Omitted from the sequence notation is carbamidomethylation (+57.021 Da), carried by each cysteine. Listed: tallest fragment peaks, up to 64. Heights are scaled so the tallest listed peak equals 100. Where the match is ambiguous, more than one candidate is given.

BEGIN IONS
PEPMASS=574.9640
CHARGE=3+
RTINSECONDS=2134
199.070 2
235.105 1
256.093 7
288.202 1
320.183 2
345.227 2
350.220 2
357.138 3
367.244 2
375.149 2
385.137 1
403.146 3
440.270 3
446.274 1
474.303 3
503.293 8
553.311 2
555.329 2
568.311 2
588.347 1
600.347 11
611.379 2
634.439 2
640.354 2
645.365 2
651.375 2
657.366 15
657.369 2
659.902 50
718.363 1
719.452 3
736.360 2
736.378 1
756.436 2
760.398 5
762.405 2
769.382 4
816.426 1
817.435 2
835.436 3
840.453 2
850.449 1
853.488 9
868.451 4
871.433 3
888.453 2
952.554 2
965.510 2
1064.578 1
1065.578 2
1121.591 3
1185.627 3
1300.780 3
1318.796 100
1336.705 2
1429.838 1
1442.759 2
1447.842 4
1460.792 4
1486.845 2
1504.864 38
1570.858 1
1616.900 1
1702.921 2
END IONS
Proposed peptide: DFFKPTVQDGNSVLR
Reliability: high, 90%
Theoretical neutral mass: 1721.8737 Da; Precursor mass error: -2.0 ppm; Share of listed intensity explained: 14%; Cleavages seen: 10 of 14; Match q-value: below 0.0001; Organism: Caulobacter vibrioides
Fragment annotation:
| m/z | ion |
|---|---|
| 288.202 | y2 |
| 474.303 | y4 |
| 588.347 | y5 |
| 645.365 | y6 |
| 760.398 | y7 |
| 888.453 | y8 |
| 1185.627 | y11 |
| 657.366 | y12^2 |
| 1460.792 | y13 |
| 736.360 | b6 |
| 835.436 | b7 |
| 871.433 | y8-NH3 |
| 1442.759 | y13-H2O |
| 718.363 | b6-H2O |
| 817.435 | b7-H2O |
| 235.105 | a2 |
Probably mixed in: DTGEPIRVPVGPGTLGR, charge 3, m/z 574.32; its peaks: y3 345.227, b4 403.146, y4 446.274, y5 503.293, y6 600.347, y7 657.369, y8 756.436, b7 769.382, y9 853.488, b8 868.451, y10 952.554, b9 965.510, b10 1064.578, b11 1121.591, y13 1318.796, y14 1447.842, y15 1504.864

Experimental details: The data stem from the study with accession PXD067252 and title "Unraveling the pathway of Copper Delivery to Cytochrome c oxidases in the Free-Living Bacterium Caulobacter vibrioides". The sample was obtained from Caulobacter vibrioides NA1000. Sample details: strain: NA1000; material: whole cells. Proteolysis: trypsin. Instrument: timsTOF Pro.